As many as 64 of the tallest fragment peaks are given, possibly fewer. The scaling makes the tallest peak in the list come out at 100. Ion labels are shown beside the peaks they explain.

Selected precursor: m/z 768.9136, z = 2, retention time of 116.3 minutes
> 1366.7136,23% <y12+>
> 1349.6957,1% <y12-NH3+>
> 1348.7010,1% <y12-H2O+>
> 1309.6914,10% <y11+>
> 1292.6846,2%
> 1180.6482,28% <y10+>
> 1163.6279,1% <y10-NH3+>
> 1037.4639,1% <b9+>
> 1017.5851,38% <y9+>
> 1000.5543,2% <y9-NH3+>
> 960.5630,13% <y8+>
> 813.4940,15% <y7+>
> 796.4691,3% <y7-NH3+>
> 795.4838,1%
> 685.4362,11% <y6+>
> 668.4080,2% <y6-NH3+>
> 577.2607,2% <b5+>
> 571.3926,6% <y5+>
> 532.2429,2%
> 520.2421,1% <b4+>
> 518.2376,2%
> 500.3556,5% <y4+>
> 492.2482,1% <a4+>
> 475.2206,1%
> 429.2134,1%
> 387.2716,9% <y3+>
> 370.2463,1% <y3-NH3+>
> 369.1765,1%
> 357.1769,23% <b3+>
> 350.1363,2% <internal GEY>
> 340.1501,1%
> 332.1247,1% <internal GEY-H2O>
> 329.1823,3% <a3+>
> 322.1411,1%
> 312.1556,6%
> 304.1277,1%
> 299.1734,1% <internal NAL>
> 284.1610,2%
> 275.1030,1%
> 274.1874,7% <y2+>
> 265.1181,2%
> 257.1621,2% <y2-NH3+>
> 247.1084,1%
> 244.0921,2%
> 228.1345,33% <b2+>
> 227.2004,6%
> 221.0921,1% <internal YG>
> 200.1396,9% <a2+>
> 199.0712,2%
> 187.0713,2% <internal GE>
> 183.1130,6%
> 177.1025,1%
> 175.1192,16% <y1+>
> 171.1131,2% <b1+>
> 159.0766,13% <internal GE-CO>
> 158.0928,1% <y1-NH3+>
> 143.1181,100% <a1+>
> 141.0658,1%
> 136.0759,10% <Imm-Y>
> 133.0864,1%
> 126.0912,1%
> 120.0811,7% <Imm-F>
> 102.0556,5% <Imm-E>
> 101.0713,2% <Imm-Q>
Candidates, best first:
* (+57.02)-LGEYGFQNALLVR (confidence 45%)
* (+57.02)-LGEYGFQNALIVR (confidence 45%)
Measured neutral mass: 1535.813 Da

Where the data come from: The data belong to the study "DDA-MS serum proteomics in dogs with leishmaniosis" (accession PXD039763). The sample derives from Canis lupus familiaris. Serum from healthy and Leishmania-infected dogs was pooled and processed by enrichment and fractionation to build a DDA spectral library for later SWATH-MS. Proteins were cut into peptides with trypsin. Analysis was carried out on Q Exactive.